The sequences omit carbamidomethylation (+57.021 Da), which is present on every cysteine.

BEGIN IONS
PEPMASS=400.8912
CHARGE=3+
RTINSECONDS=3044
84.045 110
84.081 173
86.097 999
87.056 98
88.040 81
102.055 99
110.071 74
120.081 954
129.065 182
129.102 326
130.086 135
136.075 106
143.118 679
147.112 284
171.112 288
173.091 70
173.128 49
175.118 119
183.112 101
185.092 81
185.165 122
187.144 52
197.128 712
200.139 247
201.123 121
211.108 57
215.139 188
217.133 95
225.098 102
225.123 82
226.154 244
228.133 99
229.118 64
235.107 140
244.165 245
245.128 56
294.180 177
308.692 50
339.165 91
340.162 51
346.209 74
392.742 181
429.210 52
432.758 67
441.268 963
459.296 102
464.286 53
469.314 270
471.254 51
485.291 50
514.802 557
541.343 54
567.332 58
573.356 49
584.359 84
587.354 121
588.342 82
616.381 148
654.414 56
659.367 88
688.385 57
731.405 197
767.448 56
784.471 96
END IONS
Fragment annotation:
immonium E-H2O 84.045
immonium K-NH3 84.081
immonium L/I 86.097
immonium N 87.056
immonium D 88.040
a1 102.055
immonium F 120.081
y1-H2O 129.102
y1-NH3 130.086
y1 147.112
a2 215.139
b2-H2O 225.123
y2-H2O 226.154
y2 244.165
y5²⁺ 308.692
b3-H2O 339.165
y4 469.314
y8-NH3²⁺ 471.254
y5 616.381
y6 731.405
Interpretation: EINLDFPKPK [firm]
Elemental formula: C56H89N13O16
Theoretical neutral mass: 1199.6550 Da
Explained intensity: 42%
Backbone bonds with an ion: 5 of 9
Neutral mass: 1199.652 Da
Order not fixed by the main ion series: E1-L4, P7-K8

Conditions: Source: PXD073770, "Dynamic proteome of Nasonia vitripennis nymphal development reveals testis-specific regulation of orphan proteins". The sample derives from Nasonia vitripennis. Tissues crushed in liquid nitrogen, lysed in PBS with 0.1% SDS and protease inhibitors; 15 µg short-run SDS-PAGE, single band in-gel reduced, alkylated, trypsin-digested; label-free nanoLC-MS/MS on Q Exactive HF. The digestion used trypsin. Recorded on Q Exactive HF.